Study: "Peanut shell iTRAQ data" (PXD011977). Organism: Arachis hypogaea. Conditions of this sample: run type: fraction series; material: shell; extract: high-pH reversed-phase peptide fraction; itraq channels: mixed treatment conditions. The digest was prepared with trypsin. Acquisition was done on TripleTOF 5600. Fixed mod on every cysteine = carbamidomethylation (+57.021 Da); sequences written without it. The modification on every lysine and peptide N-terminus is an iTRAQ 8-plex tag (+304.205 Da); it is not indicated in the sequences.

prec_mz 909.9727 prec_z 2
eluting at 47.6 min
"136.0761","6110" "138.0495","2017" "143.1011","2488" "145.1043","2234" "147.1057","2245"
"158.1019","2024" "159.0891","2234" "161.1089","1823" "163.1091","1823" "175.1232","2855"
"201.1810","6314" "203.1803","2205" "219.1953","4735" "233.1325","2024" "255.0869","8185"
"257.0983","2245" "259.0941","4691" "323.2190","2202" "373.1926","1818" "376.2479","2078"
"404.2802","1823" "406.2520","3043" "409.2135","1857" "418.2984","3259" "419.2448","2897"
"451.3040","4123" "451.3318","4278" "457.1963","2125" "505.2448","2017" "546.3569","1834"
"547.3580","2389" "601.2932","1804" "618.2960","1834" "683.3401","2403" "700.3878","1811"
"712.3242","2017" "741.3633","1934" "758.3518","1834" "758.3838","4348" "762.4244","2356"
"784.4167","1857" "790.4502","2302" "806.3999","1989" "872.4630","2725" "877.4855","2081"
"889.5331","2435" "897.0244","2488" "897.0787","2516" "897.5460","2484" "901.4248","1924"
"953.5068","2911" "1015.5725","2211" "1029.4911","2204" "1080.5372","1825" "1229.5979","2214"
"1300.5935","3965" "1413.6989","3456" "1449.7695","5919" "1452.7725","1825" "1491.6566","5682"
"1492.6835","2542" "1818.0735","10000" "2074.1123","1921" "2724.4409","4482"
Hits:
  TIAEAVGDWYFSR: 99%
Mods: only the fixed ones | Intensity explained: 15% | Cleavages seen: 6 of 12 | Neutral mass: 1817.931 Da | Order not shown by the fragments: A3-A5, G7-D8, W9-Y10, F11-R13
Ion assignments:
mz,ion
136.0761,imm Y
159.0891,imm W
409.2135,y3
457.1963,y7-NH3^2+
758.3518,y5
790.4502,b5
889.5331,b6
1029.4911,y8
1300.5935,y11
1413.6989,y12